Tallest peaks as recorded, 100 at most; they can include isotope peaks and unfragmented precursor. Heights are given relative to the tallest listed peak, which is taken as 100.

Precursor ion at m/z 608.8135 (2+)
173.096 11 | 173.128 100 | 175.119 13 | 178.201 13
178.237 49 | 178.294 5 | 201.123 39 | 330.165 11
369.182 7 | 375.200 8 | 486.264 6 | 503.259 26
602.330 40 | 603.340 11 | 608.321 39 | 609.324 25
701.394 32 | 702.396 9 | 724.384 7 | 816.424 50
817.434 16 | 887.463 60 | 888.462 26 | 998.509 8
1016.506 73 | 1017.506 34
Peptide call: SLEADVVQAER, probability 0.99
Formula: C50H85N15O20
Error: +2.4 ppm
Cleavages seen: 8 of 10
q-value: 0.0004
Order taken from the database: S1-L2, A9-E10
Fragment matches:
173.128: a2
1016.506: y9
887.463: y8
816.424: y7
602.330: y5
201.123: b2
1017.506: y9 iso1
701.394: y6
503.259: y4
888.462: y8 iso1
817.434: y7 iso1
175.119: y1
330.165: b3
702.396: y6 iso1
998.509: y9-H2O
375.200: y3

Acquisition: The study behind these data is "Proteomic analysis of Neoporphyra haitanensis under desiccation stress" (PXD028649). The sample under study is from Pyropia haitanensis. Experimental condition: material: thalli; treatment: desiccation to 5% relative water content. Proteolysis: trypsin. Spectra were recorded on Orbitrap Fusion Lumos using HCD fragmentation.